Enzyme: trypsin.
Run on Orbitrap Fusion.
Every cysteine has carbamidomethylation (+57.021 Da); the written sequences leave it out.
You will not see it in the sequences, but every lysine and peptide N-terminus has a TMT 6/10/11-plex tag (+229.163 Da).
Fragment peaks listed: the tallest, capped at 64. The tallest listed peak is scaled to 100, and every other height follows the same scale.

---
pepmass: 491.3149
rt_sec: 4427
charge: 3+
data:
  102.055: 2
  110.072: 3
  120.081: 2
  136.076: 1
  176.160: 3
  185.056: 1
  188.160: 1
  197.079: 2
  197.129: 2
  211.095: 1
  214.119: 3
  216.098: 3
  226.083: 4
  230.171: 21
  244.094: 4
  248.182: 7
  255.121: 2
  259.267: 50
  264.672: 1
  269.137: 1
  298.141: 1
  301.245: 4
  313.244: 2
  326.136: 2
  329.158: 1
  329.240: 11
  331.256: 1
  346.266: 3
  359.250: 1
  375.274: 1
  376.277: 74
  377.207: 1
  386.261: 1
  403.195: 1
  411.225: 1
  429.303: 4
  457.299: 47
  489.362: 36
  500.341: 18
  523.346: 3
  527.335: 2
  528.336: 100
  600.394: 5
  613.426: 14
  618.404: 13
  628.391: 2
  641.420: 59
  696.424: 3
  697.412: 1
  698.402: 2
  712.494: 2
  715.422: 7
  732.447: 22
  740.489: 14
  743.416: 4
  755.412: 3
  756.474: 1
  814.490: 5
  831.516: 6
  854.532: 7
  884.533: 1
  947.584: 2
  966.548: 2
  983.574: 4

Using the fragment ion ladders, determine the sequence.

For precursor m/z 491.3149 and charge 3+: neutral mass 1470.923 Da.

y series read C-terminus first; origin at water plus a proton (19.018):
y1 376.277: +357.259 = K(+229.16)
y2 489.362: +113.085 = L/I
y3 618.404: +129.042 = E
y4 732.447: +114.043 = N
y5 831.516: +99.069 = V
Difference between MH+ and the last y ion: 640.41 = a stretch that the mass alone does not identify

b ladder as read from the N-terminus, with a proton (1.007) as the base:
b1 329.240: +328.233 = V with the terminal +229.16
b2 457.299: +128.059 = Q
b3 528.336: +71.037 = A
b4 641.420: +113.084 = L/I
b5 740.489: +99.069 = V
b6 854.532: +114.043 = N
b7 983.574: +129.042 = E
Delta (MH+ - H2O - last b): 470.35 = perhaps K(+229.16) + L/I (order unknown)

VQAIVNELK, calculated mass 1470.918 Da, is the peptide that was matched. Note that the steps do not separate L from I.

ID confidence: almost certain, 99%
What each peak is: {"y1": 376.277, "y2": 489.362, "y3": 618.404, "y4": 732.447, "y5": 831.516, "b1": 329.240, "b2": 457.299, "b3": 528.336, "b4": 641.420, "b5": 740.489, "b6": 854.532, "b7": 983.574, "y1-17": 359.250, "y3-18": 600.394, "y4-17": 715.422, "y5-17": 814.490, "b7-17": 966.548, "a1": 301.245, "a2": 429.303, "a3": 500.341, "a4": 613.426, "a5": 712.494, "internal VN": 214.119, "internal NE-28": 216.098, "internal NE-18": 226.083, "internal NE": 244.094, "imm. E": 102.055, "whole tag": 230.171}